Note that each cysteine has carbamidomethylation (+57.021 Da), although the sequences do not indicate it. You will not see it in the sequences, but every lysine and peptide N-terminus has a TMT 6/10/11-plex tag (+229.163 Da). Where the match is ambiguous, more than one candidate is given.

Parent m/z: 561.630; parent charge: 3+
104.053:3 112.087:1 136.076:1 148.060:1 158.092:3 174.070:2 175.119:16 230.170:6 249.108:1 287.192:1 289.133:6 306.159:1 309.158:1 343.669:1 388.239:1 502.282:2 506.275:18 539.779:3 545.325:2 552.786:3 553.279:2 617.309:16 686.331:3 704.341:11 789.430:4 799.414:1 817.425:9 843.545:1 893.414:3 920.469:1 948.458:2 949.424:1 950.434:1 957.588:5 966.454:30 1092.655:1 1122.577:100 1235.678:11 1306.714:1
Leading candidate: GDSQSSWKSVGS - 0.80; alternatively none of these - 0.20
Precursor neutral mass: 1681.868 Da
Peak labels: 230.170 tag ion, 287.192 b(1), 617.309 b(4), 686.331 b(5)-H2O, 704.341 b(5), 789.430 b(11)^2+

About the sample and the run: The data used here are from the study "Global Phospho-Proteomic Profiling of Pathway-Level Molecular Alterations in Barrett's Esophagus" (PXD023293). Organism: Homo sapiens. Recorded for this sample: material: esophageal biopsy; multiplexed: Barrett's esophagus, paired adjacent normal and non-Barrett's control biopsies. Protease for the digest: trypsin. Instrument of acquisition: Q Exactive HF-X. Fragment m/z values are singly charged equivalents where a charge could be assigned, and as recorded otherwise.